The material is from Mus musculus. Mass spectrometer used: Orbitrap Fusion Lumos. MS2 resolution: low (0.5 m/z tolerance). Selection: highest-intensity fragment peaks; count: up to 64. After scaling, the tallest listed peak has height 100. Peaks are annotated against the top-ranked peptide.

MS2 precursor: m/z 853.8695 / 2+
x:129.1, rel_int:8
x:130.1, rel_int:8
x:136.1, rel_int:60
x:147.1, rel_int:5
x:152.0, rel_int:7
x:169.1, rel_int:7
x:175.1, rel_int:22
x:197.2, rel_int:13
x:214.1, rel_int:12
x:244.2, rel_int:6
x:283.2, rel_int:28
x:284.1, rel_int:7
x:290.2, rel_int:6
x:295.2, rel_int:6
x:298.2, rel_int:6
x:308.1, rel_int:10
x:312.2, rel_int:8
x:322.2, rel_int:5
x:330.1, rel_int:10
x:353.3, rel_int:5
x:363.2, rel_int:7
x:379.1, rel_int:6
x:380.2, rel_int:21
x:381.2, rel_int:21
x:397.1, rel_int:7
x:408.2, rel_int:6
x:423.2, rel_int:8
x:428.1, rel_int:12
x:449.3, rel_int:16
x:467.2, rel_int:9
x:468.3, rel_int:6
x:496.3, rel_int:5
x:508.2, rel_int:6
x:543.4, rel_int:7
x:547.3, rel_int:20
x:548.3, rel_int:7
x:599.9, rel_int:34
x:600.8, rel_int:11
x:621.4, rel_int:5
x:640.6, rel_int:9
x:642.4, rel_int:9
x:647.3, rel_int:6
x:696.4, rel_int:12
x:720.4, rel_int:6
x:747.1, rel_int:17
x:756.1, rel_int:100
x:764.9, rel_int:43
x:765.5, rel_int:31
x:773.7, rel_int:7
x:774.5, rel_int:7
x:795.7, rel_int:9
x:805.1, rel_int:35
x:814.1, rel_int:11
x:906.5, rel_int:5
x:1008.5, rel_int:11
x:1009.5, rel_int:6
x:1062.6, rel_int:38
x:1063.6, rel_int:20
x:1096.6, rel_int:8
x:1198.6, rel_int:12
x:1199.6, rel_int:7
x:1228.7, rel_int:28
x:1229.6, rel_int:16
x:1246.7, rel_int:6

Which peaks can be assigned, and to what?
175.1: y1 +R; 322.2: y2 +F; 423.2: y3 +T; 696.4: y6 +GSE; 1062.6: y10; 1229.6: y11 +S(ph); 214.1: b2 +GR; 381.2: b3 +S(ph); 621.4: y5-18; 1228.7: y12-98; 197.2: b2-17; 283.2: b3-98; 363.2: b3-18; 380.2: b4-98; 547.3: b5-98; 379.1: b7-98(2+); 805.1: parent-98(2+); 548.3: b5-98 13C; 1063.6: y10 13C

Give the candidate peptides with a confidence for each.
GRS(ph)PS(ph)PLGVGSETFR
Assignment confidence: high, 99%

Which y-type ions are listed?
y1, y2, y3, y6, y10 and y11.

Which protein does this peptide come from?
Microtubule cross-linking factor 1 (Mtcl1, Q3UHU5), residues 1797 to 1811.

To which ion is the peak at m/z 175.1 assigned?
The peak at m/z 175.1 is the ion y1, which here means the last residue (R), charge 1+.